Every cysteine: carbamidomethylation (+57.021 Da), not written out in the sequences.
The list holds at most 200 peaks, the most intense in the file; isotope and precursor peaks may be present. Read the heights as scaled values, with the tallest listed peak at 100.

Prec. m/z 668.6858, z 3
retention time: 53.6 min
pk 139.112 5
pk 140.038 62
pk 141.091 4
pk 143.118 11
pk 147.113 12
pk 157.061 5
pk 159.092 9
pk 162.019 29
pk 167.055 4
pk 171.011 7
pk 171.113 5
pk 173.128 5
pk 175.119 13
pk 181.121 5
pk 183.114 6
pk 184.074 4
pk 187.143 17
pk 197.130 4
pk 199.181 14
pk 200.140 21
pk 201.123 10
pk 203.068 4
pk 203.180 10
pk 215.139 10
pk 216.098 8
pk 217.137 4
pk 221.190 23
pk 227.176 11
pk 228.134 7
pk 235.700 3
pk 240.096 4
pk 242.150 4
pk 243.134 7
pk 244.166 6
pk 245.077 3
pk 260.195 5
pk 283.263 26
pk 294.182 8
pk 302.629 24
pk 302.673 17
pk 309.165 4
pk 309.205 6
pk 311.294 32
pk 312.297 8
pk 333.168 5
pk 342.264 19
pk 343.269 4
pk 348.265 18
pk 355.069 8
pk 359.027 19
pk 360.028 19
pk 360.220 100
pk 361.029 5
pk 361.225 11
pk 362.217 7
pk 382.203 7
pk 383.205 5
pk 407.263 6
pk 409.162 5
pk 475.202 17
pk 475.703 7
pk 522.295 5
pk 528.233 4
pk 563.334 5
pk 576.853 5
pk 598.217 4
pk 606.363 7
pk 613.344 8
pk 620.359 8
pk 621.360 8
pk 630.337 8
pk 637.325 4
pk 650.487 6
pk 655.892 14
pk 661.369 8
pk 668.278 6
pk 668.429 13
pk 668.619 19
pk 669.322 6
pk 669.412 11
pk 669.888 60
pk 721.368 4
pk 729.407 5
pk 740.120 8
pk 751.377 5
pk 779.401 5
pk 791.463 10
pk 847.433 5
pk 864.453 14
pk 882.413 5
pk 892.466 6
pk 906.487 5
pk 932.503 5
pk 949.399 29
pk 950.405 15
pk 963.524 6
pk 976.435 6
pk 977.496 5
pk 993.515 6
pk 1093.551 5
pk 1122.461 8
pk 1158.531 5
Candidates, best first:
1. NLGVHTELFSDGLVDLFK, 90%
Chemical formula: C92H142N22O28 | Precursor mass error: -0.4 ppm | Intensity explained: 12% | Bond coverage: 11 of 17 | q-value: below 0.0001 | Source protein: Acetyl coenzyme A hydrolase transferase (EmuJ_001087900, A0A068YM40) | Location: 265-282 | Protein's organism: Echinococcus multilocularis
Marked peaks: y1 = 147.113, y2 = 294.182, y3 = 407.263, y4 = 522.295, y5 = 621.360, y7 = 791.463, y8 = 906.487, y9 = 993.515, b2 = 228.134, b7 = 751.377, b8 = 864.453, y5-NH3²⁺ = 302.673, b8-NH3 = 847.433, a2 = 200.140

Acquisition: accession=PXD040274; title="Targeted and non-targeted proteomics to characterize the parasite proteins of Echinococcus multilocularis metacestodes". The sample comes from Echinococcus multilocularis. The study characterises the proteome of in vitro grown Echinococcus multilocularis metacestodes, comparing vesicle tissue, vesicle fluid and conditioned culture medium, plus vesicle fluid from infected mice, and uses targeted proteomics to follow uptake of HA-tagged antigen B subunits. The digestion used trypsin. Peptide fragmentation: HCD.